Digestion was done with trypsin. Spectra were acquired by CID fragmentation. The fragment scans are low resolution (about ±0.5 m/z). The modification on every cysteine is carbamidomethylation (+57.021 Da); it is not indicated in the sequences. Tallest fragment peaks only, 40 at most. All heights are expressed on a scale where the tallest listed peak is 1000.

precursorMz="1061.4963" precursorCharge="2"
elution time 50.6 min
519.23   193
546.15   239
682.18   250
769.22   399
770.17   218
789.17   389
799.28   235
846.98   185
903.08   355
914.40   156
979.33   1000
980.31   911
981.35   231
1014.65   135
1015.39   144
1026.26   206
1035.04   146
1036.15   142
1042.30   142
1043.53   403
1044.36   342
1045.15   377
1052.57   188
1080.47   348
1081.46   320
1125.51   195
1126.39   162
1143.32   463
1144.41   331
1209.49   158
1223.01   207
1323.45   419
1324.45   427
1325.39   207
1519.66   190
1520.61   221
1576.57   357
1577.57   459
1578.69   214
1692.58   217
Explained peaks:
- y5, 519.23
- y7, 769.22
- y9, 979.33
- y10, 1080.47
- y12, 1323.45
- y14, 1519.66
- y15, 1576.57
- y15²⁺, 789.17
- y17²⁺, 903.08
- b5, 546.15
- b8, 799.28
- b9, 914.40
- b10, 1042.30
- b11, 1143.32
- b11-H2O, 1125.51
- y6 or b7-H2O, 682.18
- parent-H2O²⁺, 1052.57
- y7 M+1, 770.17
- b11 M+1, 1144.41
- y12 M+1, 1324.45
- y14 M+1, 1520.61
Sequence: STEIDGPVDQTPLSYDAEGK
Confidence: secure, 99%
Formula: C90H140N22O37
Precursor error: +1.4 ppm
Matched intensity: 57%
Bond coverage: 9 of 19
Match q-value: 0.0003
Observed mass: 2120.978 Da
Order not fixed by the main ion series: S1-E3, I4-D5, P7-V8, P12-L13, S14-Y15, D16-K20